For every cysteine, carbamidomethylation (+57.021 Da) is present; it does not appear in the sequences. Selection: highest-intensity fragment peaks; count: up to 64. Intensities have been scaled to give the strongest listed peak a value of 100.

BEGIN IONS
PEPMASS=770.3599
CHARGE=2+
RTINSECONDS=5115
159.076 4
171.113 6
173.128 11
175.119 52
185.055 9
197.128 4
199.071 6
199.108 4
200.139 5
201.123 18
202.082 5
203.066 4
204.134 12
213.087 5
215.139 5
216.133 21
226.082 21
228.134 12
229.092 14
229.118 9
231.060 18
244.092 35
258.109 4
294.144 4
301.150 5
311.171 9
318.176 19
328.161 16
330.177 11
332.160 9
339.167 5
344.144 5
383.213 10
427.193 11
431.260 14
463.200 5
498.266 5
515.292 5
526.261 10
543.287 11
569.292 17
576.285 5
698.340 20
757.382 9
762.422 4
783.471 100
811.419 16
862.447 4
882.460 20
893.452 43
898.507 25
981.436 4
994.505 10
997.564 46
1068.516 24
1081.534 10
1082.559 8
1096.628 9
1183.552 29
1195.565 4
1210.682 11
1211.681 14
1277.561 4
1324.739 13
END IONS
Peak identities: 175.119 -> y1, 383.213 -> y3, 569.292 -> y4, 698.340 -> y5, 811.419 -> y6, 882.460 -> y7, 1068.516 -> y9, 1183.552 -> y10, 244.092 -> b2, 526.261 -> y9-NH3^2+, 226.082 -> b2-H2O, 339.167 -> b3-H2O, 258.109 -> int GEA
Rank 1: ENIDGEALEWAHR, probability 99%
PTMs: none | Chemical formula: C66H98N20O23 | Error: -4.0 ppm | Matched intensity: 30% | Backbone bonds with an ion: 9 of 12 | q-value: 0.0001 | Protein: Cobaltochelatase subunit CobT (SPO2855, Q5LPJ3) | Position in protein: 506-518 | Species: Ruegeria pomeroyi | Precursor neutral mass: 1538.705 Da | Residues whose order the peaks leave open: E1-N2, G5-E6, A11-H12
Likely co-fragmented peptide: DDINSTPSFMINGK, charge 2, m/z 769.86; its peaks: 204.134 -> y2, 231.060 -> b2, 318.176 -> y3, 344.144 -> b3, 431.260 -> y4, 893.452 -> y8, 994.505 -> y9, 1081.534 -> y10

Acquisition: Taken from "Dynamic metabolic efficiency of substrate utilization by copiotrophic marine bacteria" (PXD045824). The study covers Alteromonas macleodii and Ruegeria pomeroyi DSS-3. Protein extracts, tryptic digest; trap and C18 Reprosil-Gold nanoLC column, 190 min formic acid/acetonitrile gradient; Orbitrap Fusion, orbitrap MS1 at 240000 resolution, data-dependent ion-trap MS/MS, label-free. Experimental condition: strain: DSS-3; material: cells; medium: acetate. Protein cleavage by trypsin. Spectra from Orbitrap Fusion.